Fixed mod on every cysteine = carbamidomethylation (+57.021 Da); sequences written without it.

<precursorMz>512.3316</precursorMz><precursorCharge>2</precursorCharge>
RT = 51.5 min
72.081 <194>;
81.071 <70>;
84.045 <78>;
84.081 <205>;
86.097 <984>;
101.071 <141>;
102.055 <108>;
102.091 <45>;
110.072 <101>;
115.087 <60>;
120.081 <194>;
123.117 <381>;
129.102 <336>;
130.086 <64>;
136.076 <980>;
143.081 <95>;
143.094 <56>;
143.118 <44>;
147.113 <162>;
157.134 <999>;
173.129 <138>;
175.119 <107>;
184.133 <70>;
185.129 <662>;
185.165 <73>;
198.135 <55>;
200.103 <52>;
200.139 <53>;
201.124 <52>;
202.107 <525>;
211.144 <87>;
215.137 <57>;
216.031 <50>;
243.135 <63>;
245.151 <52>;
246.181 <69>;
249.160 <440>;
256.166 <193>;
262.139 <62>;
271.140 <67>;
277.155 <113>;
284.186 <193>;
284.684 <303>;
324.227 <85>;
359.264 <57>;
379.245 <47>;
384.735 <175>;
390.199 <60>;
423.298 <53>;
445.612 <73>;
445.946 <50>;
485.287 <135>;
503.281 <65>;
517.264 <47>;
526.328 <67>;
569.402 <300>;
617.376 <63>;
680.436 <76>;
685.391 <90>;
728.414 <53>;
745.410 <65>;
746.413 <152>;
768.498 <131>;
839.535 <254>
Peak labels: Imm-V (72.081), Imm-Q-NH3 (84.045), Imm-K-NH3 (84.081), Imm-L/I (86.097), Imm-Q (101.071), y1-H2O (129.102), y1-NH3 (130.086), y1 (147.113), a2 (157.134), b2 (185.129), y2 (246.181), b3 (256.166), AAQ internal (271.140), PLL internal (324.227), y3 (359.264), PLLV internal (423.298), y5 (569.402), y6-NH3 (680.436), y7 (768.498), y8 (839.535)
Best match: ALAAQPLLVK (prob. 99%)
Theoretical neutral mass: 1022.6488 Da; Explained intensity: 47%; Species: Ectocarpus siliculosus; Measured neutral mass: 1022.649 Da; Order taken from the database: A1-L2, A4-Q5, P6-L7

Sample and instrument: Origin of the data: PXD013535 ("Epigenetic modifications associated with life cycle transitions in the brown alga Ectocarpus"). Sample: Ectocarpus siliculosus. Recorded for this sample: strain: Ec32; material: histones from isolated nuclei; extract: acid-extracted histones, SDS-PAGE gel band, protease digest. Protease used: trypsin. Acquisition: HCD on Q Exactive HF-X.